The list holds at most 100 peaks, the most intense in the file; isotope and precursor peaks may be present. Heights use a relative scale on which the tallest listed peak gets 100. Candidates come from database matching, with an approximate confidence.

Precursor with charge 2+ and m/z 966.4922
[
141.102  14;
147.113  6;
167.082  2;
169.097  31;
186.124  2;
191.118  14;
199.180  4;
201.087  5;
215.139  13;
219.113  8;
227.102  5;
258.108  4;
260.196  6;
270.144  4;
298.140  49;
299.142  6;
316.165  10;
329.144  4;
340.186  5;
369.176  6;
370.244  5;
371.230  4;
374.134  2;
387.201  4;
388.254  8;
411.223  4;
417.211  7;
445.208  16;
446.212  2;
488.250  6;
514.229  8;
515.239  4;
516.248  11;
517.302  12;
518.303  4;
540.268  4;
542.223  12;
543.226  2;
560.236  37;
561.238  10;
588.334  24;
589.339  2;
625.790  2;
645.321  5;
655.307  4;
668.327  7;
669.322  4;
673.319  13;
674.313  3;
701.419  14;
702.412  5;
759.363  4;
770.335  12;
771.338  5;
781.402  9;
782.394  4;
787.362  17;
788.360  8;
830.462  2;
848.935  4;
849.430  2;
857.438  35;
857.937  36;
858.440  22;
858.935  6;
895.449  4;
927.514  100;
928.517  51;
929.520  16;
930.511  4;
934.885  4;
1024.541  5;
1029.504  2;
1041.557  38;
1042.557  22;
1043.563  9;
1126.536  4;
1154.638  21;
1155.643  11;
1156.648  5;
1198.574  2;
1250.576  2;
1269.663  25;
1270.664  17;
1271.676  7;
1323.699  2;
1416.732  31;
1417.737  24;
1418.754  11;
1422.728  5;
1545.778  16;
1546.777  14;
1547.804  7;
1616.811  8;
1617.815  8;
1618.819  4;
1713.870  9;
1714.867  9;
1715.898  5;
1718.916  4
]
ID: AFPAEFDLNPELAEQIK - 0.99
Modifications: none | Formula: C89H134N20O28 | Calculated mass: 1930.9676 Da | Bond coverage: 15 of 16 | Protein match: RAS guanyl-releasing protein 2 (RASGRP2, Q7LDG7) | Protein's organism: Homo sapiens | Precursor neutral mass: 1930.970 Da | Stretches of unproven order: A1-F2
Peak labels: 147.11 [y1] | 260.20 [y2] | 388.25 [y3] | 517.30 [y4] | 588.33 [y5] | 701.42 [y6] | 830.46 [y7] | 927.51 [y8] | 1041.56 [y9] | 1154.64 [y10] | 1269.66 [y11] | 1416.73 [y12] | 1545.78 [y13] | 1616.81 [y14] | 1713.87 [y15] | 857.44 [y15++] | 219.11 [b2] | 316.17 [b3] | 387.20 [b4] | 516.25 [b5] | 370.24 [y3-H2O] | 371.23 [y3-NH3] | 1024.54 [y9-NH3] | 191.12 [a2] | 488.25 [a5] | 141.10 [int(PA-CO)] | 169.10 [int(PA)] | 201.09 [int(AE)] | 227.10 [int(PE)] | 258.11 [int(EQ)] | 298.14 [int(PAE)] | 329.14 [int(AEQ)] | 340.19 [int(PEL)] | 411.22 [int(PELA)] | 445.21 [int(FPAE)] | 540.27 [int(PELAE)] | 560.24 [int(PAEFD)] | 668.33 [int(PELAEQ)] | 673.32 [int(PAEFDL)] | 299.14 [int(PAE) isotope] | 446.21 [int(FPAE) isotope] | 518.30 [y4 isotope] | 561.24 [int(PAEFD) isotope] | 589.34 [y5 isotope] | 857.94 [y15++ isotope] | 858.44 [y15++ 2nd isotope] | 858.94 [y15++ 3rd isotope] | 928.52 [y8 isotope] | 929.52 [y8 2nd isotope] | 1042.56 [y9 isotope] | 1043.56 [y9 2nd isotope] | 1155.64 [y10 isotope] | 1156.65 [y10 2nd isotope] | 1270.66 [y11 isotope] | 1271.68 [y11 2nd isotope] | 1417.74 [y12 isotope] | 1546.78 [y13 isotope] | 1617.82 [y14 isotope] | 1618.82 [y14 2nd isotope] | 1714.87 [y15 isotope]

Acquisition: Material from Homo sapiens was analysed. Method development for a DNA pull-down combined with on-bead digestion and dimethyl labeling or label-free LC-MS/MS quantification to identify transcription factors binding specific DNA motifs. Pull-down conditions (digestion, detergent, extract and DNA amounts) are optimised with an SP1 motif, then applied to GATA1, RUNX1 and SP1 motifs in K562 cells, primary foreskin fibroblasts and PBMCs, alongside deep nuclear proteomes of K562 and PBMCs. The data were collected using HCD fragmentation.